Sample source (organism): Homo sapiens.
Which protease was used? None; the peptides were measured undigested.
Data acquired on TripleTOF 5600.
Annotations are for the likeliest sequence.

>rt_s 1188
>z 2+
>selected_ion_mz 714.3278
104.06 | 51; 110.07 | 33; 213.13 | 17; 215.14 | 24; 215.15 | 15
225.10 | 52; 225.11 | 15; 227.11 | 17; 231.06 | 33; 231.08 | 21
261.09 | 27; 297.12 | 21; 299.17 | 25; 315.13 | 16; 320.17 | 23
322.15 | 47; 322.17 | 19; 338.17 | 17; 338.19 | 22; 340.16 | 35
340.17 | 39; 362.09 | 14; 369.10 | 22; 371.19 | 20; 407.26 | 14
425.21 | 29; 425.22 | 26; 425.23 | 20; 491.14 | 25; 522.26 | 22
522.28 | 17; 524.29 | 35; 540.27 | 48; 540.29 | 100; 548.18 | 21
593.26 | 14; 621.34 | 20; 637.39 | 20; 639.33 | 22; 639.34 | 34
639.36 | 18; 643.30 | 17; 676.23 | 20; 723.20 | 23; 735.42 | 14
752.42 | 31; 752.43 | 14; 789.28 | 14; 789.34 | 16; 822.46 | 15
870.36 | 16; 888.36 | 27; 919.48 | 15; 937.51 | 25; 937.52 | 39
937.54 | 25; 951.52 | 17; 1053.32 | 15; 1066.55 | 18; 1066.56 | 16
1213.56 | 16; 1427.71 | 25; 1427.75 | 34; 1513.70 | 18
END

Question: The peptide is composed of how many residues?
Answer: 13 amino acid residues.

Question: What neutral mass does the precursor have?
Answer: 1426.641 Da, found by subtracting 1.00728 from the m/z and multiplying the difference by 2.

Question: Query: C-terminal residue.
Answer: P (proline).

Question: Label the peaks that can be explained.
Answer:
y3 340.16
y5 540.29
y6 639.34
y6^2 320.17
y7 752.43
y9 937.51
y10 1066.55
b2 231.06
b4 491.14
b6 676.23
b8 888.36
y3-18 322.15
y5-18 522.26
y6-18 621.34
y9-18 919.48
b8-18 870.36
EGQ-18 internal 297.12
GQL internal 299.17
EGQ internal 315.13
imm M 104.06
imm H 110.07

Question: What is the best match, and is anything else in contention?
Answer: DDMEGQLVSIHSP, probability 99%

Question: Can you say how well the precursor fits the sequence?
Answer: The mass error is +0.8 ppm, as the calculated m/z is 714.3272.

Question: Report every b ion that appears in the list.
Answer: b2, b4, b6 and b8.